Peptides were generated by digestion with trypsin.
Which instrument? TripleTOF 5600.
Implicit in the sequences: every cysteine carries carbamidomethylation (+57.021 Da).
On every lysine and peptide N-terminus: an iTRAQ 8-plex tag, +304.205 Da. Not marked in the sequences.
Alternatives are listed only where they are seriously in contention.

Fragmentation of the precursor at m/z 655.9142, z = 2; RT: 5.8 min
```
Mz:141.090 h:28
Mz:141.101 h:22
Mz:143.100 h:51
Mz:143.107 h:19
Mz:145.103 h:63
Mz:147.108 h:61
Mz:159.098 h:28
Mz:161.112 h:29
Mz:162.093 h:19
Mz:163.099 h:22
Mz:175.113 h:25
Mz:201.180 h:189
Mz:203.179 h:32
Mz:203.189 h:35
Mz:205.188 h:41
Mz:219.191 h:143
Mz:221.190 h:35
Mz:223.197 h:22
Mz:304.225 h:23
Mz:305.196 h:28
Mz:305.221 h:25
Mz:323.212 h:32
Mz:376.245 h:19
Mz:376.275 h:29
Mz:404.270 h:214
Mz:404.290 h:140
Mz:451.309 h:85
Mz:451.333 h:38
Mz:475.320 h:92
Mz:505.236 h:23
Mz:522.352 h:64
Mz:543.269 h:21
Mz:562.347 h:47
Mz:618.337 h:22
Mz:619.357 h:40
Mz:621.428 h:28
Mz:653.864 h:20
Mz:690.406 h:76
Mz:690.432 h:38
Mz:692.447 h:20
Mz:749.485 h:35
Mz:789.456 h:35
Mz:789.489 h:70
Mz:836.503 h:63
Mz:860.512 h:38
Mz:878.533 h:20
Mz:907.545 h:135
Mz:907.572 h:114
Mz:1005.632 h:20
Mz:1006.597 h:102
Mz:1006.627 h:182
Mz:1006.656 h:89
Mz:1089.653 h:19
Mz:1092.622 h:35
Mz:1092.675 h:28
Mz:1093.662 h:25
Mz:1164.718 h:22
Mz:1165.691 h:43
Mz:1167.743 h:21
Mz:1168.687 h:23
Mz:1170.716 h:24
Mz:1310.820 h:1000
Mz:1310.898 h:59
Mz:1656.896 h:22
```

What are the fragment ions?
451.309: y1 +K, 522.352: y2 +A, 621.428: y3 +V, 692.447: y4 +A, 749.485: y5 +G, 836.503: y6 +S, 907.545: y7 +A, 475.320: b2 +VA, 562.347: b3 +S, 690.406: b5 +GA, 789.489: b6 +V, 860.512: b7 +A, 1310.820: precursor

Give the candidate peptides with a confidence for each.
  VASGAVAK	confident

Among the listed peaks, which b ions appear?
b2, b3, b5, b6 and b7.

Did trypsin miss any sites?
None present.